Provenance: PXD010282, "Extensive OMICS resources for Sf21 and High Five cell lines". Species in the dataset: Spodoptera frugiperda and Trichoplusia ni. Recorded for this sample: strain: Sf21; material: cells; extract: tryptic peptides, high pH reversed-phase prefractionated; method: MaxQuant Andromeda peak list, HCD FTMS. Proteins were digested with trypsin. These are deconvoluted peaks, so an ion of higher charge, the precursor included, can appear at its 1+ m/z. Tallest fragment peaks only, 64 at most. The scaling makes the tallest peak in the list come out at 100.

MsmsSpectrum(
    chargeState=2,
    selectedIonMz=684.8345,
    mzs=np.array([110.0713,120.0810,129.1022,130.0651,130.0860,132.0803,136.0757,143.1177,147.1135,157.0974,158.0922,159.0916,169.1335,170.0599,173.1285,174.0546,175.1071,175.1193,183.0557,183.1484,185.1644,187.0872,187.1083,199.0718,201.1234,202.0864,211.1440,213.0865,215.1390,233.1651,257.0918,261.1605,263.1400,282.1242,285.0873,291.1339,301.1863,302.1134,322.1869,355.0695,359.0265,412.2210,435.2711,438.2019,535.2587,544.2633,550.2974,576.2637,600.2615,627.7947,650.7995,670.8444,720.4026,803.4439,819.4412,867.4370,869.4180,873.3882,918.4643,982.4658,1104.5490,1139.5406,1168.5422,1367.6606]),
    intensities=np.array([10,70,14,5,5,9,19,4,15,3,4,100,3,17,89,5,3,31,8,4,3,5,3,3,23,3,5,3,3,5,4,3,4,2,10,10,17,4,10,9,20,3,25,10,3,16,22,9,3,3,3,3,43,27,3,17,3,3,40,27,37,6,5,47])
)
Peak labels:
* 159.0916 = immonium W
* 173.1285 = a2+
* 120.0810 = immonium F
* 720.4026 = y6+
* 918.4643 = y8-CH4SO+
* 1104.5490 = y9-CH4SO+
* 175.1193 = y1+
* 803.4439 = y7-CH4SO+
* 982.4658 = y8+
* 435.2711 = y3+
* 201.1234 = b2+
* 550.2974 = y4+
* 867.4370 = y7+
* 322.1869 = y2+
* 576.2637 = y9-NH3++
* 233.1651 = int LF-CO
* 1168.5422 = y9+
* 302.1134 = int WD
* 158.0922 = y1-NH3+
* 261.1605 = int LF
Candidates:
- SIWDM[Oxidation]GLDLFR	0.50
- SLWDM[Oxidation]GLDLFR	0.50
Measured neutral mass: 1367.654 Da